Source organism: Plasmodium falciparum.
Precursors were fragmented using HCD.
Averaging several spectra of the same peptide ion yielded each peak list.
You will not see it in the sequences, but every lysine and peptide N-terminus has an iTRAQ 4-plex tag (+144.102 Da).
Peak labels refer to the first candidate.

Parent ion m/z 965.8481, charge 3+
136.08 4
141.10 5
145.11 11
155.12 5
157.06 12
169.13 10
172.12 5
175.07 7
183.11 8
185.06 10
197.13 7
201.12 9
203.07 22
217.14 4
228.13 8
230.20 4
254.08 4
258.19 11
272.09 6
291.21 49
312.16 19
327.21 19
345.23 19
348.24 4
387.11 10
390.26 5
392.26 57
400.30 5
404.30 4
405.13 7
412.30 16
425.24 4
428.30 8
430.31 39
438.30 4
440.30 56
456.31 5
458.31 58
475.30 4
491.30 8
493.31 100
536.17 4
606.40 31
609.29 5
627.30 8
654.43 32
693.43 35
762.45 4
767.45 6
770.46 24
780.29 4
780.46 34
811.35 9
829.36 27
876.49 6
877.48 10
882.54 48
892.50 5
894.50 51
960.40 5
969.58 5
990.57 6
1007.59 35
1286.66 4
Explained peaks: y1 +K at 291.21, y2 +T at 392.26, y3 +T at 493.31, y4 +I at 606.40, y5 +S at 693.43, y6 +S at 780.46, y7 +N at 894.50, y8 +I at 1007.59, b1 +I at 258.19, b2 +S at 345.23, b3 +I at 458.31, b5 +PV at 654.43, b7 +DI at 882.54, b8 +S at 969.58, b11 +DSD at 1286.66, y3-H2O at 475.30, y6-H2O at 762.45, y7-H2O at 876.49, y7-NH3 at 877.48, y8-NH3 at 990.57, b2-H2O at 327.21, b3-H2O at 440.30, a1 at 230.20, a3 at 430.31, int SS-H2O at 157.06, int PV-CO at 169.13, int SS at 175.07, int SI-H2O at 183.11, int SD-H2O at 185.06, int PV at 197.13, int SI at 201.12, int SD at 203.07, int LN at 228.13, int PVD at 312.16, int SDSD at 405.13, int IPVD at 425.24, int PVDISD at 627.30, intact tag at 145.11
Proposed peptides:
1) ISIPVDISDSDMMLNIINSSITTK: 0.99
Modifications: only the fixed ones | Calculated mass: 2894.5224 Da | Share of listed intensity explained: 82% | Bonds covered: 15 of 23 | Stretches of unproven order: P4-V5, D6-I7, D9-D11, M12-I16